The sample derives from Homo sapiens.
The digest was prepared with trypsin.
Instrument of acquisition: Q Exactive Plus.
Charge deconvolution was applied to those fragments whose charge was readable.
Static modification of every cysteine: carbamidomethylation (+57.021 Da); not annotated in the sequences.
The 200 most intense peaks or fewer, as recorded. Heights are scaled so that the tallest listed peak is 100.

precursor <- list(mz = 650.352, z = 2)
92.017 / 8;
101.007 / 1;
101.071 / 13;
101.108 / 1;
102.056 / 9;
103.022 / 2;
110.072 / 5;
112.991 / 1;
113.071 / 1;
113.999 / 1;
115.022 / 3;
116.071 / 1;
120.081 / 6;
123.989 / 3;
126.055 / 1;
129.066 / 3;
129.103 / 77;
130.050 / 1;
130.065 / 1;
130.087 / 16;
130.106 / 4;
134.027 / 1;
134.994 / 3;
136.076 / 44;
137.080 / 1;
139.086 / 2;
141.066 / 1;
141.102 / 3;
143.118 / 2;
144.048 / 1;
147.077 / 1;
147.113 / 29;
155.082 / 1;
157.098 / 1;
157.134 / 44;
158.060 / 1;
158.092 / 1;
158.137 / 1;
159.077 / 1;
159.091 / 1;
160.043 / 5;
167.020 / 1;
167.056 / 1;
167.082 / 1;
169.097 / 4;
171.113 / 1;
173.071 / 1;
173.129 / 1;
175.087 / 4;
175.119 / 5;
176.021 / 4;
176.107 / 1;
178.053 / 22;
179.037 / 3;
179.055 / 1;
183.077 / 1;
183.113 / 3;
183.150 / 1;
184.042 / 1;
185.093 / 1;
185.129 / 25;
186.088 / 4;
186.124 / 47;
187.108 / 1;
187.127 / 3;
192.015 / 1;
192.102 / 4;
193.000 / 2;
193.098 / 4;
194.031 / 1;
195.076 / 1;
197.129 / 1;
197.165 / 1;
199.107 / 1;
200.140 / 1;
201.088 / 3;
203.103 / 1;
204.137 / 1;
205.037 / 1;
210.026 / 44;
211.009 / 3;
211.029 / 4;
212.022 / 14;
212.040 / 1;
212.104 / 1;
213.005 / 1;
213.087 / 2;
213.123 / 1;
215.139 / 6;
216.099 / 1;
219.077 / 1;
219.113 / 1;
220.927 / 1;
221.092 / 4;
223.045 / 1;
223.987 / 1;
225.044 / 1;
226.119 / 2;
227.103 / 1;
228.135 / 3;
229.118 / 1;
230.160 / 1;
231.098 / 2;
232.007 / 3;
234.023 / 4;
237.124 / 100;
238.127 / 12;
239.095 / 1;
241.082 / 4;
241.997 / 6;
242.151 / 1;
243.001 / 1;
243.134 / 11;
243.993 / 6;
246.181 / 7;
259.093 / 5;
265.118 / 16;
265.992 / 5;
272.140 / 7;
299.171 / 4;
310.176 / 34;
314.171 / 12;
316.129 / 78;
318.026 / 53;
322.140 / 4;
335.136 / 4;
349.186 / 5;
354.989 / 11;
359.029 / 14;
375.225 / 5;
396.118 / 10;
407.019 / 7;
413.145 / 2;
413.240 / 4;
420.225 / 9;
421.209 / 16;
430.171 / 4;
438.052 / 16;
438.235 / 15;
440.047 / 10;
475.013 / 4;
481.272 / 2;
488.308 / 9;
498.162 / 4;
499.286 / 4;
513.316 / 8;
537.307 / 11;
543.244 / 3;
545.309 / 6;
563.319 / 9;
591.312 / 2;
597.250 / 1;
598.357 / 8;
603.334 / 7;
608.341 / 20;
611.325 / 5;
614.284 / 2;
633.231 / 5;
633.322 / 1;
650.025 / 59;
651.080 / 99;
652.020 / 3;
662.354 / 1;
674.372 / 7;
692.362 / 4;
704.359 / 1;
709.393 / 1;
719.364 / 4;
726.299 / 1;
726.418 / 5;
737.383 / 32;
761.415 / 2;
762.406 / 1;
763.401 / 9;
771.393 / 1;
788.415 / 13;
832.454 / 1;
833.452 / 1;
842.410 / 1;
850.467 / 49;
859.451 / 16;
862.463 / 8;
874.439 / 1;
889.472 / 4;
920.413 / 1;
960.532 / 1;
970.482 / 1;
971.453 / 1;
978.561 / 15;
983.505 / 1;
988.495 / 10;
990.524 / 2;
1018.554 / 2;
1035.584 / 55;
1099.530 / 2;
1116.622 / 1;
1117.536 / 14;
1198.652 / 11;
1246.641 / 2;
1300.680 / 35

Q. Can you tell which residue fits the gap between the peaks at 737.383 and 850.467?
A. That is a gap of 113.084, so it matches leucine or isoleucine (L/I) (residue mass 113.084).

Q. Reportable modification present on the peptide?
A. No, none.

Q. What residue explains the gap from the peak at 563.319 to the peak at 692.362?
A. That is a gap of 129.043, so it matches glutamate (E) (residue mass 129.043).

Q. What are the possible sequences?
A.
- TYGKLEAVQYK | 99%

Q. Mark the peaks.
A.
147.113	y1
310.176	y2
438.235	y3
537.307	y4
608.341	y5
737.383	y6
850.467	y7
978.561	y8
1035.584	y9
1198.652	y10
265.118	b2
322.140	b3
563.319	b5
692.362	b6
763.401	b7
862.463	b8
990.524	b9
129.103	y1-H2O
130.087	y1-NH3
420.225	y3-H2O
421.209	y3-NH3
591.312	y5-NH3
832.454	y7-H2O
481.272	y8-NH3++
1018.554	y9-NH3
545.309	b5-H2O
237.124	a2
299.171	int. AVQ
314.171	int. LEA
349.186	int. YGK
413.240	int. LEAV
101.071	Imm-Q
101.108	Imm-K
102.056	Imm-E
136.076	Imm-Y
137.080	Imm-Y M+1
238.127	a2 M+1

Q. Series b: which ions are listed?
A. b2, b3, b5, b6, b7, b8 and b9.